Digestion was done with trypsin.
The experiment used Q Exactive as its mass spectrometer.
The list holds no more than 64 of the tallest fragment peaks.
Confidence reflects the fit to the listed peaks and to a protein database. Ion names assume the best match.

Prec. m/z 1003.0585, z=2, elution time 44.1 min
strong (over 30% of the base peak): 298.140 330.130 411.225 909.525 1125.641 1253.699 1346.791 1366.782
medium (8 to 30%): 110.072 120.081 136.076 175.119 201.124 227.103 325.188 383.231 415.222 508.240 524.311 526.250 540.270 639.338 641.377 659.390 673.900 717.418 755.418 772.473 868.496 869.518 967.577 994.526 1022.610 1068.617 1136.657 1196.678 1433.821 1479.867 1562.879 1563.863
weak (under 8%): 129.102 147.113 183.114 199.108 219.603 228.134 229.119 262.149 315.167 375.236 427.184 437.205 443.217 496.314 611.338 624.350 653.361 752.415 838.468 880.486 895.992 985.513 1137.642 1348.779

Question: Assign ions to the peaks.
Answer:
mz,ion
175.119,y1
199.108,int PE-CO
201.124,a2
227.103,int PE
228.134,int IN
229.119,b2
298.140,int PEA
325.188,int INP
411.225,int PEAI
437.205,b4-H2O
508.240,b5-H2O
524.311,int PEAII
526.250,b5
611.338,a6
624.350,y5-NH3
639.338,b6
641.377,y5
752.415,b7
755.418,y6
868.496,y7
880.486,b9
967.577,y8
1068.617,y9
1125.641,y10
1196.678,y11
1253.699,y12
1348.779,y13-H2O
1366.782,y13
1479.867,y14

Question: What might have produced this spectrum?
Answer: EVPEAIIGAGTVINPQQLR [confident]

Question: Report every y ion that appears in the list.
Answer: y1, y5, y6, y7, y8, y9, y10, y11, y12, y13 and y14.

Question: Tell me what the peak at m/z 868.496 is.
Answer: m/z: 868.496 | Ion: y7 | Description: the last 7 residues (INPQQLR), charge 1+